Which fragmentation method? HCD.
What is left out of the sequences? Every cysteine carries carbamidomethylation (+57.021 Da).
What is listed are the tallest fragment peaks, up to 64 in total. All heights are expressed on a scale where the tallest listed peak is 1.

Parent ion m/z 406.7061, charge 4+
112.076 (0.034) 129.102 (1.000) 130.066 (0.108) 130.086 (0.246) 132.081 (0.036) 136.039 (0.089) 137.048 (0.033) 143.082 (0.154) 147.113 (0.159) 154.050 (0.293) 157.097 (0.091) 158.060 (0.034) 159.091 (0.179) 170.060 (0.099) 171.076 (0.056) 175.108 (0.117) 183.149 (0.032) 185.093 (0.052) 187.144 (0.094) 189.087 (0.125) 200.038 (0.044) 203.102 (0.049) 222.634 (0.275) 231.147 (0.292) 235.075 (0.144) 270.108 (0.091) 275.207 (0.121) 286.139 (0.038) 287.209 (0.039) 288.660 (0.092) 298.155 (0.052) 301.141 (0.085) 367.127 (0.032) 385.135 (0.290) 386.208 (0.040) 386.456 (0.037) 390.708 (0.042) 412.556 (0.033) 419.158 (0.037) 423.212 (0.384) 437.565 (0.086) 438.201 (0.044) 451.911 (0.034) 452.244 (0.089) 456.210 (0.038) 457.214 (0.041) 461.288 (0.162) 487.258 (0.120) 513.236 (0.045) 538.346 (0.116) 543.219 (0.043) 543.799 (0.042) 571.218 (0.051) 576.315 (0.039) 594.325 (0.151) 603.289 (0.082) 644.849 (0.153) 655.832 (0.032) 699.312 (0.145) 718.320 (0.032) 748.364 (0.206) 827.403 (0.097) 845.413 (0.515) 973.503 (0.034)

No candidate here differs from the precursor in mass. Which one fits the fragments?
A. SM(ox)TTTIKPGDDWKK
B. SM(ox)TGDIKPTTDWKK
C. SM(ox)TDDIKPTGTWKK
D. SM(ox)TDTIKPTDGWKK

Answer: A, SM(ox)TTTIKPGDDWKK.

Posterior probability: 99%
Peaks accounted for: 129.10 is y1-H2O, 845.41 is y7, 423.21 is y7^2, 231.15 is y3^2, 385.14 is int(PGDD), 222.63 is y3-NH3^2, 130.09 is y1-NH3, 748.36 is y6, 159.09 is imm(W), 461.29 is y3, 147.11 is y1, 644.85 is y11^2, 594.33 is y10^2, 699.31 is int(PGDDWK), 235.08 is b2, 275.21 is y2, 487.26 is y8^2, 175.11 is int(TT-CO), 827.40 is y7-H2O, 288.66 is y4^2, 270.11 is int(PGD), 171.08 is b2-CH4SO, 185.09 is int(TT-H2O), 571.22 is int(PGDDW), 203.10 is int(TT), 543.80 is y9^2, 390.71 is parent-CH4SO^4, 576.32 is y4, 419.16 is b4-H2O, 973.50 is y8